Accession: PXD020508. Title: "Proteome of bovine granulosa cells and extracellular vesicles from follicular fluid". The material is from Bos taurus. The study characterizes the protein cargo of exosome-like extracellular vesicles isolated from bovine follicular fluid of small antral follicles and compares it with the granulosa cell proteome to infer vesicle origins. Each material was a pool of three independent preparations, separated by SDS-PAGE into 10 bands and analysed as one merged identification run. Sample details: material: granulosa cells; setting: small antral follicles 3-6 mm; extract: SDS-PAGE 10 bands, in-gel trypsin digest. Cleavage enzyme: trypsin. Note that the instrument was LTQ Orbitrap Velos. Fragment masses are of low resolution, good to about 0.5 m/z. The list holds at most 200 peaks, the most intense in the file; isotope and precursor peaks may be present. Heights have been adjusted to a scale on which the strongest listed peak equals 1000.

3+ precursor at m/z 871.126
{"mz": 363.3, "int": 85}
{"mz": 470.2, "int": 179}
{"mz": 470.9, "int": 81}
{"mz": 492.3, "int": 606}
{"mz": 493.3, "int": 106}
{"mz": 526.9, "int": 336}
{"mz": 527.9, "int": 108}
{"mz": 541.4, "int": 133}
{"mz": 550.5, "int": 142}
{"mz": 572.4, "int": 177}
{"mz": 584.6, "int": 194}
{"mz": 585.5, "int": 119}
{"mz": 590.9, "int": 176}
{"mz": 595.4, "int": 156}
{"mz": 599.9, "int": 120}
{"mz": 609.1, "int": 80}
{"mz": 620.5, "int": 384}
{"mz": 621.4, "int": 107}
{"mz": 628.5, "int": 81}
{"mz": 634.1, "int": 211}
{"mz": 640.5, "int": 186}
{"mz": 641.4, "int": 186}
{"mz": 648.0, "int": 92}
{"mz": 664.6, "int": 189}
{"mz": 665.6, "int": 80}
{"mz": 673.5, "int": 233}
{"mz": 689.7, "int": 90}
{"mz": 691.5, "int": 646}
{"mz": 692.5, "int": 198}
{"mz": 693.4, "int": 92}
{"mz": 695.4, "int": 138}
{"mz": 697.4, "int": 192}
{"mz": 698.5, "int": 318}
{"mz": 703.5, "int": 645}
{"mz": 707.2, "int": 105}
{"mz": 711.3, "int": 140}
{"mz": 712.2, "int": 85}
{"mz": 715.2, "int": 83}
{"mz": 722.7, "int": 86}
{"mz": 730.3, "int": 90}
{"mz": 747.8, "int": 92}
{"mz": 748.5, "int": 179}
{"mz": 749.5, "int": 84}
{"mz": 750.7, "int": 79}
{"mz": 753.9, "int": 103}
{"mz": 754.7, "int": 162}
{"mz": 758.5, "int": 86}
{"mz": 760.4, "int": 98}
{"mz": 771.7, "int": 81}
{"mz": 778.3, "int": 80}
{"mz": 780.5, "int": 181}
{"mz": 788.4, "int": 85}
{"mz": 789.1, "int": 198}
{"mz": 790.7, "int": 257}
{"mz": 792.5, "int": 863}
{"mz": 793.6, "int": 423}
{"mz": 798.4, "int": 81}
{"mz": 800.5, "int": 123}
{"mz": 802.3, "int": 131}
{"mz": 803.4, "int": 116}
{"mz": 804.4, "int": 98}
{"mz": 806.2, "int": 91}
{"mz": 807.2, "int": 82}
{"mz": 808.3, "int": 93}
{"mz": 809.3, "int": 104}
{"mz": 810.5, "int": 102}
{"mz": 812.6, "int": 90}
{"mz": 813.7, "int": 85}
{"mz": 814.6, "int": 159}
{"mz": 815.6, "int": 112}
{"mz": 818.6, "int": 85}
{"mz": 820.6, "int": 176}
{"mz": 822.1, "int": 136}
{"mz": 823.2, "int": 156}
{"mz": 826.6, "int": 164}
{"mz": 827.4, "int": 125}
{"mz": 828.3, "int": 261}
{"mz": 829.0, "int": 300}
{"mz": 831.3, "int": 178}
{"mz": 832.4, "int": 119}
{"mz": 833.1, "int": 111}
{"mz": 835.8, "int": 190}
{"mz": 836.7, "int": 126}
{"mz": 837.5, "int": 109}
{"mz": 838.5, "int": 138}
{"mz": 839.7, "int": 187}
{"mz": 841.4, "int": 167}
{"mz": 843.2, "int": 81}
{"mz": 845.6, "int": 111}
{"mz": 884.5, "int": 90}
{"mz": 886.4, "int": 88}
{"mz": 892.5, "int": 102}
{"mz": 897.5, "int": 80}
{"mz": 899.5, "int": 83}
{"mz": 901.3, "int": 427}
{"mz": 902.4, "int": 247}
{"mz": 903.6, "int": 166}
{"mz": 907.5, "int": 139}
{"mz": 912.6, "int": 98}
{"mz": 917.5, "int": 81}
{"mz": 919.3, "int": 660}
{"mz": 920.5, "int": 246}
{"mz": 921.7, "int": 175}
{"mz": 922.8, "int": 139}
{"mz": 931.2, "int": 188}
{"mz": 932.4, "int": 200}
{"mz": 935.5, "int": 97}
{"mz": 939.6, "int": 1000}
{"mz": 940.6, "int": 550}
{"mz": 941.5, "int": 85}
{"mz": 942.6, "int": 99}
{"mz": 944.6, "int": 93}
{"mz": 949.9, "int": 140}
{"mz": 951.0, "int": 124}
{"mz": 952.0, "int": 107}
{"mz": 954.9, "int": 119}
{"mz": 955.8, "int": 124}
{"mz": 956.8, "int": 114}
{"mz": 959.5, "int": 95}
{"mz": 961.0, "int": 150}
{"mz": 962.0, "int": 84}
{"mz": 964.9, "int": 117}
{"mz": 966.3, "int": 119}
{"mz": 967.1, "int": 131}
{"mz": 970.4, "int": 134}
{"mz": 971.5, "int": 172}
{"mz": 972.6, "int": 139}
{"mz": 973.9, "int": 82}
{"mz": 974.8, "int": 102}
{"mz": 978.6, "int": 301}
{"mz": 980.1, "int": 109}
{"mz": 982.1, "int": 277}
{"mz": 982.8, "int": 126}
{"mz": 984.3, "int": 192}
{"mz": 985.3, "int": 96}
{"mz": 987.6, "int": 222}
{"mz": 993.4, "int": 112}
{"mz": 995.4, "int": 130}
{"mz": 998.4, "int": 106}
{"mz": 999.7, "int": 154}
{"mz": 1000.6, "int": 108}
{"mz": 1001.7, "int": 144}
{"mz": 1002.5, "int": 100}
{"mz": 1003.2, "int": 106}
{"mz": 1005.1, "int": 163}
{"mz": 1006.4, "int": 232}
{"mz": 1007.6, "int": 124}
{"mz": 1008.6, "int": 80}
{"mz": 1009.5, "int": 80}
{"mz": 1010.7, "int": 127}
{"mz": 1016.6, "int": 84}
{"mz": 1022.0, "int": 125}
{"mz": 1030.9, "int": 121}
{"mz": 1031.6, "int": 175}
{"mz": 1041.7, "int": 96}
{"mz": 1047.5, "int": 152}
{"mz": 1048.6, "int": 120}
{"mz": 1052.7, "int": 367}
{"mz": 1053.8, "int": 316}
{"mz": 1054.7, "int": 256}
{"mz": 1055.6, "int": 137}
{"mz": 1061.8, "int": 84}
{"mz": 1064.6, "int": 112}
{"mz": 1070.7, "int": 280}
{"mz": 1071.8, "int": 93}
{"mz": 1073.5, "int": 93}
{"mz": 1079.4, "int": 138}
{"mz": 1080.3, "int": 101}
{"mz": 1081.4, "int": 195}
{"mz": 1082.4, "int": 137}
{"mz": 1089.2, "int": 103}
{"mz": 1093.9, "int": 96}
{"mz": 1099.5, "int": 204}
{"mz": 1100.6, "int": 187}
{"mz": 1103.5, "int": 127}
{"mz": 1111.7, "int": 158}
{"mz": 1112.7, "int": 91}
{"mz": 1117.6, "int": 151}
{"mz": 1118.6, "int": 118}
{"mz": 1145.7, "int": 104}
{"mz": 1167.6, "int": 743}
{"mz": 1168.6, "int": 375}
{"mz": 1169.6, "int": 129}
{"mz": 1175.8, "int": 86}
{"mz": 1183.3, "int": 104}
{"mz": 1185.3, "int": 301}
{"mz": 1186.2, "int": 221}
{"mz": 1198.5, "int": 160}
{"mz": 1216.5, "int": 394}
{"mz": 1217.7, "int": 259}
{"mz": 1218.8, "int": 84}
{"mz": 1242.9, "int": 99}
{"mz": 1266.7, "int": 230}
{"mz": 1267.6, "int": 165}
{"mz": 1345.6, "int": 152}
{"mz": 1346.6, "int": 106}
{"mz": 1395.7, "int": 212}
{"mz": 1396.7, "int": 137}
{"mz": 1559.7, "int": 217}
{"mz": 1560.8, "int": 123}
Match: EIFDSRGNPTVEVDLFTAKGLFR
Probability correct: 99%
Alternatives: -
Protein: Alpha-enolase (ENO1, Q9XSJ4) | Protein positions: 10-32 | Organism: Bos taurus | Neutral mass: 2610.356 Da
Matched peaks: 492.3 (y4+) | 493.3 (y4+ iso1) | 620.5 (y5+) | 621.4 (y5+ iso1) | 634.1 (y11++) | 673.5 (b12++ or y6-H2O+) | 691.5 (y6+) | 692.5 (y6+ iso1) | 698.5 (y12++) | 703.5 (y19+++) | 780.5 (b14++) | 788.4 (b7-NH3+) | 792.5 (y7+) | 793.6 (y7+ iso1) | 798.4 (y14++) | 919.3 (b8+) | 920.5 (b8+ iso1) | 939.6 (y8+) | 940.6 (y8+ iso1) | 961.0 (b17++) | 1010.7 (y18++) | 1016.6 (b9+) | 1052.7 (y9+) | 1089.2 (b20++) | 1111.7 (y20++) | 1117.6 (b10+) | 1118.6 (b10+ iso1) | 1145.7 (b21++) | 1167.6 (y10+) | 1168.6 (y10+ iso1) | 1185.3 (y21++) | 1266.7 (y11+) | 1267.6 (y11+ iso1) | 1345.6 (b12+) | 1346.6 (b12+ iso1) | 1395.7 (y12+) | 1396.7 (y12+ iso1) | 1559.7 (b14+) | 1560.8 (b14+ iso1)